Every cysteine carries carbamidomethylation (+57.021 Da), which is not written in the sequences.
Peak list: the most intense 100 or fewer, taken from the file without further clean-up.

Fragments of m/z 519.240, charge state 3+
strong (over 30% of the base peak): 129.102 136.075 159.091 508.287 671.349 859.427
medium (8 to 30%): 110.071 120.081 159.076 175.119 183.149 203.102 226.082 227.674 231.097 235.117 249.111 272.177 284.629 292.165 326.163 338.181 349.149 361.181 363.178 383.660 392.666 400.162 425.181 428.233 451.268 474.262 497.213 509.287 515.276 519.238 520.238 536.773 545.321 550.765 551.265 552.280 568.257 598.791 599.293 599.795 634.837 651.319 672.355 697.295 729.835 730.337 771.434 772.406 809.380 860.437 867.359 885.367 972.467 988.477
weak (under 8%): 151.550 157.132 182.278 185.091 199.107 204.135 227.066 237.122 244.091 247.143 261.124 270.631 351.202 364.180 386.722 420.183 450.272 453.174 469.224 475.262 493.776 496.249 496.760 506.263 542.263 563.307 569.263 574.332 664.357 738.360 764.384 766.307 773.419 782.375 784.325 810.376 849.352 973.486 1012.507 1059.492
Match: PFDHAESTYGLYR
Est. probability: 99%
Alternative assignments: nothing close
Modified residues: none | Chemical formula: C71H98N18O22 | Monoisotopic mass: 1554.7103 Da | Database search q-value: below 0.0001 | Taxon: Homo sapiens | Stretches of unproven order: F2-D3
Peak annotations: H immonium (110.07) | F immonium (120.08) | Y immonium (136.08) | y1+ (175.12) | b4++ (249.11) | b5++ (284.63) | y2+ (338.18) | b6++ (349.15) | b7-H2O++ (383.66) | b7++ (392.67) | internal FDH (400.16) | y3+ (451.27) | internal DHAE (453.17) | b4+ (497.21) | y4+ (508.29) | y4+ 13C (509.29) | b5+ (568.26) | b5+ 13C (569.26) | y10++ (598.79) | y5+ (671.35) | y5+ 13C (672.36) | b6+ (697.30) | y12++ (729.84) | y12++ 13C (730.34) | b7-H2O+ (766.31) | y6+ (772.41) | b7+ (784.33) | y7+ (859.43) | y7+ 13C (860.44) | b8-H2O+ (867.36) | b8+ (885.37) | y8+ (988.48)

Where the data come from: Taxonomy: Homo sapiens. Protein cleavage by trypsin. Instrument: Orbitrap Exploris 480, HCD.